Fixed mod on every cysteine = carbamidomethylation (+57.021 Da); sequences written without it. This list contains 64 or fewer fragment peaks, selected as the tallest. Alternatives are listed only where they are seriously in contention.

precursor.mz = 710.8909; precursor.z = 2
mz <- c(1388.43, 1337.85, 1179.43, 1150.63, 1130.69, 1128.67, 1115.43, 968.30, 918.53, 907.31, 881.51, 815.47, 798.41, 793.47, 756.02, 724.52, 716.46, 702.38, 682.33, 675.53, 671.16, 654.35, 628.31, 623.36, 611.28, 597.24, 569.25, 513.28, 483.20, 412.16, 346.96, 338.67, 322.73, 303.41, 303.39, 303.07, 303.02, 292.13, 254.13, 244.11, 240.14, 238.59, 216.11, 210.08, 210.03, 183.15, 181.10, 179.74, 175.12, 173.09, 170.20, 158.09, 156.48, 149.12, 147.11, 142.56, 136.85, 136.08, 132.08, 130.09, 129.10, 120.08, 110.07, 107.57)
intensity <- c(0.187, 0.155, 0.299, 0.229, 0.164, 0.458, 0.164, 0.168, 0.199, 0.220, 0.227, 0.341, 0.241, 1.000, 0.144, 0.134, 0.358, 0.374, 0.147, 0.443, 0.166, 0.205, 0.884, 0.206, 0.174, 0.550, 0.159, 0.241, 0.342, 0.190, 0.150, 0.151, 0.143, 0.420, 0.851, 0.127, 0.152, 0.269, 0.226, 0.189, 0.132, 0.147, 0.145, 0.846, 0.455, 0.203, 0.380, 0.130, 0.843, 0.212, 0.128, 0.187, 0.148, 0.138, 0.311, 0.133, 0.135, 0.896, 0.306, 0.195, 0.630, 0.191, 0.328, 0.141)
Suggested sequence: NRLEDVAPHLTR
How sure: fairly confident
Other candidates: none found
Modifications: none
Error: +6.3 ppm
Share of listed intensity explained: 26%
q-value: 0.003
Order taken from the database: N1-R2, L3-E4, V6-A7, P8-T11
Labelled peaks: immonium H (110.07), y1-NH3 (158.09), y1 (175.12), b2-NH3 (254.13), b4 (513.28), b5-NH3 (611.28), y5 (623.36), b5 (628.31), precursor-NH3^2 (702.38), y7 (793.47), b7 (798.41), y10 (1150.63)

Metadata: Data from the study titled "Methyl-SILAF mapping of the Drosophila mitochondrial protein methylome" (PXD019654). The biological material was derived from Drosophila melanogaster. Protease for the digest: trypsin. Precursor fragmentation: HCD.